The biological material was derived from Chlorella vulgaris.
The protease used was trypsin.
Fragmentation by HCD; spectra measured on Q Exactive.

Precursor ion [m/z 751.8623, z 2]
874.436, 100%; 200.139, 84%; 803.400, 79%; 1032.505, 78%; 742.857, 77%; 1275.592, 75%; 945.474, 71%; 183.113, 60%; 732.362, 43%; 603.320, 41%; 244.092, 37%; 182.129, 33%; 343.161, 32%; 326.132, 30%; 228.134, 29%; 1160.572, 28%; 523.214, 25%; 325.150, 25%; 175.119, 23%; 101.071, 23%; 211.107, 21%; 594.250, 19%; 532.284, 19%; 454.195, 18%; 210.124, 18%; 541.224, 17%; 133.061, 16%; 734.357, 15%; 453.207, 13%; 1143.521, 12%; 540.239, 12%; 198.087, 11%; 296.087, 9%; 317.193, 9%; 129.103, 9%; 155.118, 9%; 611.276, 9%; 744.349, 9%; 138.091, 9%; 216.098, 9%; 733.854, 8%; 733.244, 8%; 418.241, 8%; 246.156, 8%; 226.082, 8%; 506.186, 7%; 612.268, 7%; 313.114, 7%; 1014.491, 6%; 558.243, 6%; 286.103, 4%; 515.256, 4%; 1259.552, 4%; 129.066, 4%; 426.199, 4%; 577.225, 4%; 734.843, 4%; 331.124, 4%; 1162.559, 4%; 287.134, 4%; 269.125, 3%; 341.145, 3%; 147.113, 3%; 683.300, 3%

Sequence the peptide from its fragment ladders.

Charge 2+ and m/z 751.8623 put the neutral mass of the precursor at 1501.710 Da.

y ladder, read from the C-terminal end, beginning with water plus a proton (19.018):
y1 175.119: +156.101 = R
y2 246.156: +71.037 = A
y3 317.193: +71.037 = A
y4 418.241: +101.048 = T
y5 532.284: +114.043 = N
y6 603.320: +71.036 = A
y7 732.362: +129.042 = E
y8 803.400: +71.038 = A
y9 874.436: +71.036 = A
y10 945.474: +71.038 = A
y11 1032.505: +87.031 = S
y12 1160.572: +128.067 = Q
y13 1275.592: +115.020 = D
Gap from the last y ion to MH+: 227.13 = a gap that could be A + R, or L/I + N, or Q + V

Here is the b series, read from the N-terminus and starting from a proton (1.007):
b2 228.134: +227.127 = a gap that could be A + R, or L/I + N, or Q + V
b3 343.161: +115.027 = D

These singly charged ions give only part of the sequence: (227.127 Da)DQSAAAEANTAAR.

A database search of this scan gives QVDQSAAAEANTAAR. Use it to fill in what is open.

The gap of 227.127 is QV, calculated 227.127.
Its calculated mass is 1501.712 Da, and the precursor gives 1501.710.

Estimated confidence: 99%
Identified fragments: y1 (175.119) | y2 (246.156) | y3 (317.193) | y4 (418.241) | y5 (532.284) | y6 (603.320) | y7 (732.362) | y8 (803.400) | y9 (874.436) | y10 (945.474) | y11 (1032.505) | y12 (1160.572) | y13 (1275.592) | b2 (228.134) | b3 (343.161) | y5-NH3 (515.256) | y11-H2O (1014.491) | b2-H2O (210.124) | b2-NH3 (211.107) | b3-H2O (325.150) | b3-NH3 (326.132) | b4-H2O (453.207) | b4-NH3 (454.195) | b5-H2O (540.239) | b5-NH3 (541.224) | b6-H2O (611.276) | b6-NH3 (612.268) | b7-NH3 (683.300) | a1 (101.071) | a2 (200.139) | precursor-H2O++ (742.857) | internal QS-H2O (198.087) | internal QS (216.098) | internal DQ (244.092) | internal QSA-H2O (269.125) | internal QSA (287.134) | internal DQS-H2O (313.114) | internal DQS (331.124)